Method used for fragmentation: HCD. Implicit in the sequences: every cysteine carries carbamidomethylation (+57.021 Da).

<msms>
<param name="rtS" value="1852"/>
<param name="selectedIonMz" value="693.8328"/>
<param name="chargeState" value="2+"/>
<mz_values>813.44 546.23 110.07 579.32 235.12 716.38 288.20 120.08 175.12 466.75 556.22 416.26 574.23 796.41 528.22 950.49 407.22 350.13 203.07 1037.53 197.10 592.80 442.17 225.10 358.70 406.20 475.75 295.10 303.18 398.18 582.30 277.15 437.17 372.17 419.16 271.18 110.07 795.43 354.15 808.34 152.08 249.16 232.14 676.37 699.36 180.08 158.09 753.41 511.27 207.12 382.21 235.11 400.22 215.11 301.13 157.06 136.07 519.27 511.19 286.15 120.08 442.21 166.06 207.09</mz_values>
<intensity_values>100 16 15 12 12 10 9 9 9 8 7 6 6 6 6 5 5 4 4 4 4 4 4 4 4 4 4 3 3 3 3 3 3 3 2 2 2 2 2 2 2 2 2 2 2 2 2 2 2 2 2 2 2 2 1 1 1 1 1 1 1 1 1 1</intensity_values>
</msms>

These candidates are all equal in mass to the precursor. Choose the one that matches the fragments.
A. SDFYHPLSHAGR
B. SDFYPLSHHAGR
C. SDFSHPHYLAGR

Select C (SDFSHPHYLAGR). Looking at matched b and y ions, we get 8 for A, 8 for B and 19 for C.

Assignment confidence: 0.99
Assigned peaks:
imm H	110.07
imm F	120.08
imm Y	136.07
y1-NH3	158.09
y1	175.12
int(SH-CO)	197.10
b2	203.07
int(SH-H2O)	207.09
int(HP-CO)	207.12
y2-NH3	215.11
int(SH)	225.10
y2	232.14
int(FS)	235.11
int(HP)	235.12
int(YL-CO)	249.16
int(YL)	277.15
y3-NH3	286.15
int(HY)	301.13
y3	303.18
b3	350.13
int(FSH-H2O)	354.15
y6++	358.70
int(FSH)	372.17
int(PHY)	398.18
y7++	407.22
y4	416.26
b4-H2O	419.16
b4	437.17
y8++	475.75
int(PHYL)	511.27
y9++	519.27
a5	546.23
b5-H2O	556.22
b5	574.23
y5	579.32
int(PHYLA)	582.30
y10++	592.80
y6-NH3	699.36
y6	716.38
y7-NH3	796.41
b7	808.34
y7	813.44
y8	950.49
y9	1037.53